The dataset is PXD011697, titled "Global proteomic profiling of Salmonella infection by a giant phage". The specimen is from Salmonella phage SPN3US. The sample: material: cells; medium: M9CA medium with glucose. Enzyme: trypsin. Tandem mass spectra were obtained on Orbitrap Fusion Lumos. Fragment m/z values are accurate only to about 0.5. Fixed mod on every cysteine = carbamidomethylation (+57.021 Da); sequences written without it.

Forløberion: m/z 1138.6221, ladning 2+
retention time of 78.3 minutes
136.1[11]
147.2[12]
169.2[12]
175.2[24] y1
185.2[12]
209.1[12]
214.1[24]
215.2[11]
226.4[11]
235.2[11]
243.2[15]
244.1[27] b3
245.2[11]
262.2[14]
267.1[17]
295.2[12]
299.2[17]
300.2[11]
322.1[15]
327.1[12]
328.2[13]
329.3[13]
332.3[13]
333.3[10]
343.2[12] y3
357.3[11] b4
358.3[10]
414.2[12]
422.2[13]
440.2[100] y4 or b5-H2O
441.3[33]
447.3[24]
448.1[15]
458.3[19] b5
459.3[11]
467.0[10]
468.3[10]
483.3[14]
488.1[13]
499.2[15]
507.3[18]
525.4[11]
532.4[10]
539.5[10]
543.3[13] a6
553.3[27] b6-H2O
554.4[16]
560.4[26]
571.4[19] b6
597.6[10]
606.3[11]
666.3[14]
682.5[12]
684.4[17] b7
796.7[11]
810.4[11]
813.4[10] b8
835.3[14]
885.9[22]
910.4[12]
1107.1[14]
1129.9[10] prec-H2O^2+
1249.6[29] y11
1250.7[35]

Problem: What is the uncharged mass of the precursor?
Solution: Result 2275.230 Da; calc: (m/z − 1.00728) × 2.

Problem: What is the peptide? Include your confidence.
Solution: GDALTLLELTPAQHFTKPPAR (almost certain)

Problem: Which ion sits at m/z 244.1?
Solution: The identity of the m/z 244.1 peak is b3: the first 3 residues (GDA), charge 1+.

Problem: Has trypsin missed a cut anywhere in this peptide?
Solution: No missed cleavages.

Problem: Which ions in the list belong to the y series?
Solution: y1, y3 and y11.

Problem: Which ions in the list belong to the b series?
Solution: b3, b4, b5, b6, b7 and b8.